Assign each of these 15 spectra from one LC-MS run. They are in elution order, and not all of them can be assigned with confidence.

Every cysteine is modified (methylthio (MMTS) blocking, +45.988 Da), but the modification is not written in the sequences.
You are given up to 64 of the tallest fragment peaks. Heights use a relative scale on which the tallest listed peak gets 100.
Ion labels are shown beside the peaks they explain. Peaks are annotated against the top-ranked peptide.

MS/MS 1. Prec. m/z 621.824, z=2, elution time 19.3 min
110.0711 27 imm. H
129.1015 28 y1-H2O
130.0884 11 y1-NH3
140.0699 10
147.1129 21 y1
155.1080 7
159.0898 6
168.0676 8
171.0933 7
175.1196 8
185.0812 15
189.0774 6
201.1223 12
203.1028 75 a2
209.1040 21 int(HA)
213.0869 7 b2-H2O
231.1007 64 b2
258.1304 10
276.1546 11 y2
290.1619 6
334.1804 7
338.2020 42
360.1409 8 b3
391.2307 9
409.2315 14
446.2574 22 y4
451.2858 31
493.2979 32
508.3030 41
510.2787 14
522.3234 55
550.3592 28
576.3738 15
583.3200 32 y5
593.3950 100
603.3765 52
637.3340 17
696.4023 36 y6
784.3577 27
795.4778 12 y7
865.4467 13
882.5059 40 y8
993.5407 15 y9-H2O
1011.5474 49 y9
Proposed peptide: TEESVIHAVEK at M+1
Estimated confidence: almost certain, 99%
Alternative assignments: none
Monoisotopic mass: 1240.6299 Da | Neutral mass: 1241.633 Da (M+1 peak)

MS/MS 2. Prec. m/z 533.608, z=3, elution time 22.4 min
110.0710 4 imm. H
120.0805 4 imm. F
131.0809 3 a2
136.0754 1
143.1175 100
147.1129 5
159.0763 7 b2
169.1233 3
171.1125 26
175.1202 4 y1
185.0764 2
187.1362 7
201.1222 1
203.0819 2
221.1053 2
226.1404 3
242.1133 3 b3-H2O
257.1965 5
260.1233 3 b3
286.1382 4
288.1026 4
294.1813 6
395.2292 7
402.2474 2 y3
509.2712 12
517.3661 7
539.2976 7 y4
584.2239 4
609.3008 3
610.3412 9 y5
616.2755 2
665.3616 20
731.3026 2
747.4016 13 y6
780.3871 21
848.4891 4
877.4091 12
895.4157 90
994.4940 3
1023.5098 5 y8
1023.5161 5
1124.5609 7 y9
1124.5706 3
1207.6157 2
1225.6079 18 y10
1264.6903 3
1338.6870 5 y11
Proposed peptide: TGTITTFEHAHNLR at M+1
Estimated confidence: almost certain, 99%
Alternative assignments: none
Monoisotopic mass: 1596.8009 Da | Neutral mass: 1597.802 Da (M+1 peak)

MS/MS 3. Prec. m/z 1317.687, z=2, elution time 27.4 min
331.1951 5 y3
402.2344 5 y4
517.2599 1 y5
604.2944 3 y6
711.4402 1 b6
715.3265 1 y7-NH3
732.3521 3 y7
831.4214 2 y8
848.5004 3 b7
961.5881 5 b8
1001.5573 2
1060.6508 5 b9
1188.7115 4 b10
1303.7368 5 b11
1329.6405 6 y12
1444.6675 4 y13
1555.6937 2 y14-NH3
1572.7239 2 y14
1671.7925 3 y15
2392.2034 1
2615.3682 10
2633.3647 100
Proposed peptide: IKEVLQHLVQN[Deamidated]NQQQVQSDAPSK at M+2
Estimated confidence: highly likely, 90%
Alternative assignments: none
Monoisotopic mass: 2631.3616 Da | Neutral mass: 2633.359 Da (M+2 peak)

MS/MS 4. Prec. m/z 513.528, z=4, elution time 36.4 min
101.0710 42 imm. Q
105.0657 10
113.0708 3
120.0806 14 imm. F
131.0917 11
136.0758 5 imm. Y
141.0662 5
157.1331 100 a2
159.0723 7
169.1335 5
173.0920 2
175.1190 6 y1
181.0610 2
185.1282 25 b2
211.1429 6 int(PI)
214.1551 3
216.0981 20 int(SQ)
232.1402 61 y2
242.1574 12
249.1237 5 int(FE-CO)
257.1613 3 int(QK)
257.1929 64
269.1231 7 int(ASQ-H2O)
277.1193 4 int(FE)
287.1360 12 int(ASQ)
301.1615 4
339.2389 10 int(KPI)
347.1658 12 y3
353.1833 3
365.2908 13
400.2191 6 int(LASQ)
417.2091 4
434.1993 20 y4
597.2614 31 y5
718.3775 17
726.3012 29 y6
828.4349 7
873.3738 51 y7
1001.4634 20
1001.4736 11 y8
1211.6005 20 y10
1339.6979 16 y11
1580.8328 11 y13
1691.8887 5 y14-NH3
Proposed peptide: ALASQLQKPIKFEYSN[Deamidated]GR
Estimated confidence: almost certain, 99%
Alternative assignments: none
Monoisotopic mass: 2050.0847 Da | Neutral mass: 2050.083 Da

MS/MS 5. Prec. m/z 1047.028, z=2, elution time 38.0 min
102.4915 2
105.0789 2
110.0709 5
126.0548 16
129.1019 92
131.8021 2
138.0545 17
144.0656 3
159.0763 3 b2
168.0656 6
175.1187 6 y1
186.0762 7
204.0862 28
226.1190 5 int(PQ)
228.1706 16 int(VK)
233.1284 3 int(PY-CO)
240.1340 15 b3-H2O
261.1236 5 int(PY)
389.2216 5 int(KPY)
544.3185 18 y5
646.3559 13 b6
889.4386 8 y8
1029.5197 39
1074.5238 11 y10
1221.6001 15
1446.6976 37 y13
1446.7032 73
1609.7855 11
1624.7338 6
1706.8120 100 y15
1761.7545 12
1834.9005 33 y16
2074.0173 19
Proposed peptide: GTVKPYPQFNATEDANALR at M+1
Estimated confidence: almost certain, 99%
Alternative assignments: none
Monoisotopic mass: 2091.0385 Da | Neutral mass: 2092.041 Da (M+1 peak)

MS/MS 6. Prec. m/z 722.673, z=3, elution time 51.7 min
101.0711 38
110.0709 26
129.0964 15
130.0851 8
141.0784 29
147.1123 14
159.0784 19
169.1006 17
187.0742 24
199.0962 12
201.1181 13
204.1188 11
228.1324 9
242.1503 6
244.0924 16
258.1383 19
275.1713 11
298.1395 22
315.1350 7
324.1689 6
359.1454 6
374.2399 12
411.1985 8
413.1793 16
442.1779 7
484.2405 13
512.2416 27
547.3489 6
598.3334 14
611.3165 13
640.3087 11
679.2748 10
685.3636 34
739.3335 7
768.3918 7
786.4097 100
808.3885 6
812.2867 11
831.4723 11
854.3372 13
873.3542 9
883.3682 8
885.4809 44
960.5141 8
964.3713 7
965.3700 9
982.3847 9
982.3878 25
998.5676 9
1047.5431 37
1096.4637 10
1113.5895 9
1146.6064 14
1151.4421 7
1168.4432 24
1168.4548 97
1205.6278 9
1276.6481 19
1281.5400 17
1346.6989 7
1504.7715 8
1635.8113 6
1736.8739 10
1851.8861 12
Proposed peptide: unknown
Neutral mass: 2164.997 Da

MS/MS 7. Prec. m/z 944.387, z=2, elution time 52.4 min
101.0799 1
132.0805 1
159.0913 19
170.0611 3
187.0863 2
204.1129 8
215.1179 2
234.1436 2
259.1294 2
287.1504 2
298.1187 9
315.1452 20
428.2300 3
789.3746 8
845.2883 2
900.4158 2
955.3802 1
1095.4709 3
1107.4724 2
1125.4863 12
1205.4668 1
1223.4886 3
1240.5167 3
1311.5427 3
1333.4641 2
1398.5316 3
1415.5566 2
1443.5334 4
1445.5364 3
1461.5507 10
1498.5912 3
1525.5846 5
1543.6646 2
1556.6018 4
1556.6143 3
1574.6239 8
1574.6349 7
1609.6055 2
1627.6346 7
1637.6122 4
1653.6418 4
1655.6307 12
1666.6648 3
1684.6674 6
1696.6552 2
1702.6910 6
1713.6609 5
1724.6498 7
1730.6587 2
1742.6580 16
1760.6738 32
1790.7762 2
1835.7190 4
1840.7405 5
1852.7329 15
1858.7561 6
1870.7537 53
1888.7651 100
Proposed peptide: no peptide assigned
Neutral mass: 1886.759 Da

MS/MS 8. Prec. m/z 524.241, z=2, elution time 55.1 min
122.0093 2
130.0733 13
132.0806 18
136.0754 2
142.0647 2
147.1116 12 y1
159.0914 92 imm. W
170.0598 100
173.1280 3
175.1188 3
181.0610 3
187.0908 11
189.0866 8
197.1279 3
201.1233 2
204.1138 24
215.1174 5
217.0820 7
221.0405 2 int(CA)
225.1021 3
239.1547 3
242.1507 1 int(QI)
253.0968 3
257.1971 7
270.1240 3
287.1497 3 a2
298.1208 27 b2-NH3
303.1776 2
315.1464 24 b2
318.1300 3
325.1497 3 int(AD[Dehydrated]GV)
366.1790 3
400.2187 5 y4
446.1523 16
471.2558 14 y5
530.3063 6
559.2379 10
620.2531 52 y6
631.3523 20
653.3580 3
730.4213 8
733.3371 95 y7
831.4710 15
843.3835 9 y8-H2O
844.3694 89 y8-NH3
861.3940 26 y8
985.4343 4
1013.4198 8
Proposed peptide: WQICAD[Dehydrated]GVK
Estimated confidence: highly likely, 85%
Alternative assignments: none
Monoisotopic mass: 1046.4678 Da | Neutral mass: 1046.467 Da

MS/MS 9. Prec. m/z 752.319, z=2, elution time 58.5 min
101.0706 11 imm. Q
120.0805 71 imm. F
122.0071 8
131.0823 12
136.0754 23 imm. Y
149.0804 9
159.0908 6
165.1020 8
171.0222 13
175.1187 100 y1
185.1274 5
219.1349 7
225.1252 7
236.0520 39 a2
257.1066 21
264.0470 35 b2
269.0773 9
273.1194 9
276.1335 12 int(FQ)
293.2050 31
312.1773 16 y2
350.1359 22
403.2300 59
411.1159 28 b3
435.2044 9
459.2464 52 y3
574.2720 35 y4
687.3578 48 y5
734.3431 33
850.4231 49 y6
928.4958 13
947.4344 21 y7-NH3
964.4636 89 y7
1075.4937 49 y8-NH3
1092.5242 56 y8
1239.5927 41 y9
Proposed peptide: NCFQNYLDFHR at M+1
Estimated confidence: almost certain, 99%
Alternative assignments: none
Monoisotopic mass: 1501.6231 Da | Neutral mass: 1502.623 Da (M+1 peak)

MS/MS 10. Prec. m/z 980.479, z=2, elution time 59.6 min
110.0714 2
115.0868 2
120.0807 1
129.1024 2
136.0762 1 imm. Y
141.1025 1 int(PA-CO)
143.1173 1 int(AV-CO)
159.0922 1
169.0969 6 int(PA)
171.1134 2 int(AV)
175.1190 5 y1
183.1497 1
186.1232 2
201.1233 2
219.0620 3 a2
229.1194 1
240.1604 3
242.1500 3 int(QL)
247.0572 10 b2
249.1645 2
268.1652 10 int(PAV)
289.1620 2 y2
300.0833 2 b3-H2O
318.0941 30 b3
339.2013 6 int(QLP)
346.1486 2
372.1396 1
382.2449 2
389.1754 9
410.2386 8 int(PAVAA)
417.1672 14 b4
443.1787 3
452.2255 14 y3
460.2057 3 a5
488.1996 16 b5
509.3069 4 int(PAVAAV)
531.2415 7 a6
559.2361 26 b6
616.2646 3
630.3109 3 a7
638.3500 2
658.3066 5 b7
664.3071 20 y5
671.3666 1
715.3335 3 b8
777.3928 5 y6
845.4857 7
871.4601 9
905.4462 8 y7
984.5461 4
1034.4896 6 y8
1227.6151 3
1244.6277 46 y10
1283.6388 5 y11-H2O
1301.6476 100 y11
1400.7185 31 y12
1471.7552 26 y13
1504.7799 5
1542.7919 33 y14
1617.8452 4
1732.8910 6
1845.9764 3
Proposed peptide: CPAVAAVGPIEQLPDYNR at M+1
Estimated confidence: almost certain, 99%
Alternative assignments: none
Monoisotopic mass: 1957.9390 Da | Neutral mass: 1958.943 Da (M+1 peak)

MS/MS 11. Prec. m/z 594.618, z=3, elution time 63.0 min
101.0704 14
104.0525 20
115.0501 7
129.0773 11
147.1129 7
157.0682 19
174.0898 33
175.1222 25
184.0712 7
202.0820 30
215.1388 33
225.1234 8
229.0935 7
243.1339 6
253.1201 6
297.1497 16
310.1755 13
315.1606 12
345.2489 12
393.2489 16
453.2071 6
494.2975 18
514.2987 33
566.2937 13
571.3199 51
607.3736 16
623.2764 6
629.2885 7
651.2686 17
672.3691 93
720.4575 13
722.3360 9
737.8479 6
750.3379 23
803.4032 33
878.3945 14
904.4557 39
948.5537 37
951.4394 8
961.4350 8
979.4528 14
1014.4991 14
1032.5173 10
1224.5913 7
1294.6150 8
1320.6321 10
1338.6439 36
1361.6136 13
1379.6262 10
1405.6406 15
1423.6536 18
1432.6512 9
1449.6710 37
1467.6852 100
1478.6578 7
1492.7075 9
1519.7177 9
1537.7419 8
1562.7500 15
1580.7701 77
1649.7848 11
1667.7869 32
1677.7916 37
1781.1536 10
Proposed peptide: no reliable match
Neutral mass: 1780.832 Da

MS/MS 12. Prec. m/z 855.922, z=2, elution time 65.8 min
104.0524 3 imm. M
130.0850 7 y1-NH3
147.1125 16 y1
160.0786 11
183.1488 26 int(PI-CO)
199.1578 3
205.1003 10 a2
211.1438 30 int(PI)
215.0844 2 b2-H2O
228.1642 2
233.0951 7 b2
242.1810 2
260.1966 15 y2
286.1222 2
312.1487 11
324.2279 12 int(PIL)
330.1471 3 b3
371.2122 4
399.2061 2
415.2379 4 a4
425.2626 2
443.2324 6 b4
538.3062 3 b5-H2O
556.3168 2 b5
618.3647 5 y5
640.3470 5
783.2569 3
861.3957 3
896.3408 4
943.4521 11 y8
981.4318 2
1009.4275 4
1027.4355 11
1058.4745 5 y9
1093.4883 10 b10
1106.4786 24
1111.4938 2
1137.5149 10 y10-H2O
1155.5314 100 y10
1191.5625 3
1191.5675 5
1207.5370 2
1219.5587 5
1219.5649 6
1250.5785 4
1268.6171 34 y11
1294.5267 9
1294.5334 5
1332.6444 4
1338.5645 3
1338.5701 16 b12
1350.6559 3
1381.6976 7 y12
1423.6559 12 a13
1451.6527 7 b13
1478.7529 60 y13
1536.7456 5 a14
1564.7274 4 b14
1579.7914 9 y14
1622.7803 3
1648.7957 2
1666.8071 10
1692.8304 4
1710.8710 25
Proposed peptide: MTPILPDSTDMNILK + a sodium ion in place of a proton (+21.982 Da) (site open)
Estimated confidence: highly likely, 90%
Alternative assignments: none
Neutral mass: 1709.829 Da

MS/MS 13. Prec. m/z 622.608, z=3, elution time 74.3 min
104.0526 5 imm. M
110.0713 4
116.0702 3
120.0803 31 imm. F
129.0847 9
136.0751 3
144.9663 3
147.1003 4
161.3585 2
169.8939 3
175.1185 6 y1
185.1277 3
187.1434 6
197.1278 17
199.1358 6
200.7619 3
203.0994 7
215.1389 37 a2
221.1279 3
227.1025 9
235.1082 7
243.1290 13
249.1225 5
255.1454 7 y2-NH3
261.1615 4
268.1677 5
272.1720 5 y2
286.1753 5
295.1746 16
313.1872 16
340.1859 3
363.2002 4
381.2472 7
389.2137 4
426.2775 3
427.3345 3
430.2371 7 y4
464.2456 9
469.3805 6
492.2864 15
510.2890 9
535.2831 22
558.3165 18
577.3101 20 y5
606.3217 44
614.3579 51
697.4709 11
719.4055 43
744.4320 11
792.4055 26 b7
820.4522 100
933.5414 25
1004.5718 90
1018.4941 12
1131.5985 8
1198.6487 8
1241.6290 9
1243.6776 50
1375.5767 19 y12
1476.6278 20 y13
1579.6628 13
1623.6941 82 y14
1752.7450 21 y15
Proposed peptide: LEFTMGIMNDDFSAPR with a sodium ion in place of a proton (+21.982 Da) (unlocalised)
Estimated confidence: highly likely, 90%
Alternative assignments: none
Neutral mass: 1864.802 Da

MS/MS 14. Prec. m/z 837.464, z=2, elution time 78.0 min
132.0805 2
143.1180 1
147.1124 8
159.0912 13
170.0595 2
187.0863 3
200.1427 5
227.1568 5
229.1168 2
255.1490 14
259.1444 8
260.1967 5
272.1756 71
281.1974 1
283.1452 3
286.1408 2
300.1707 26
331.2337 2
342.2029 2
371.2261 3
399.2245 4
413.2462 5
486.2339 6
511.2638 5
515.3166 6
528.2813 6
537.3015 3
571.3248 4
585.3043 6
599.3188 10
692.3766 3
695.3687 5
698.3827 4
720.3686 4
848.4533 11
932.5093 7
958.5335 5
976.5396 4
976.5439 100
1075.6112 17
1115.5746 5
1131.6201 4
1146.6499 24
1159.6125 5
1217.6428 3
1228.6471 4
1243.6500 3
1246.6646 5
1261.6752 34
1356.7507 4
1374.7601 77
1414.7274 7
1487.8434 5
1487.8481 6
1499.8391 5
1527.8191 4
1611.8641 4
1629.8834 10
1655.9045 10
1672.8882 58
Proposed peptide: none found
Neutral mass: 1672.913 Da

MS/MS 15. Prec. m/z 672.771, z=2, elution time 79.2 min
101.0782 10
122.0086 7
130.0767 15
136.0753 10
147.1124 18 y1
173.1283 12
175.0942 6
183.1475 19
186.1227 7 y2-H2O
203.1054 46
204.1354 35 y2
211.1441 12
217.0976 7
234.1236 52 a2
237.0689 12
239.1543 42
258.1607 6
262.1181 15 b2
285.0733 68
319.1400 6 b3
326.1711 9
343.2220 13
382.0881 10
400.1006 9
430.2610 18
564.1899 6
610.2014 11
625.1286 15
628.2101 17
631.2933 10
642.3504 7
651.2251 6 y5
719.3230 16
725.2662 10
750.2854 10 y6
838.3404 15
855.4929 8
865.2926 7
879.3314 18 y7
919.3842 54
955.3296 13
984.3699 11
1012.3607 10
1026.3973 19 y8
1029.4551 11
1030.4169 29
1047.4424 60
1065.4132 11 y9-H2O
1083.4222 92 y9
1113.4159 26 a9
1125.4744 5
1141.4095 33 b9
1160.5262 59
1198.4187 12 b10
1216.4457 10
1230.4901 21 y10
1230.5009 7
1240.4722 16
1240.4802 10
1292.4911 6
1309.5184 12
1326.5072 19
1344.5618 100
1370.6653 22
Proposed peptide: NFGFEVCFEGK, carrying a sodium ion in place of a proton (+21.982 Da) at an undetermined site
Estimated confidence: highly likely, 90%
Alternative assignments: none
Neutral mass: 1343.527 Da

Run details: Taxonomy: Acipenser baerii. Comparative proteomic study of eggs and ovarian fluid collected from the same five hormonally stimulated Siberian sturgeon females in the spawning season. The aim was to characterise the protein composition of both materials and identify differentially abundant proteins and their functions. The protein sample was treated with trypsin for digestion. The measurements were made on Orbitrap Exploris 480.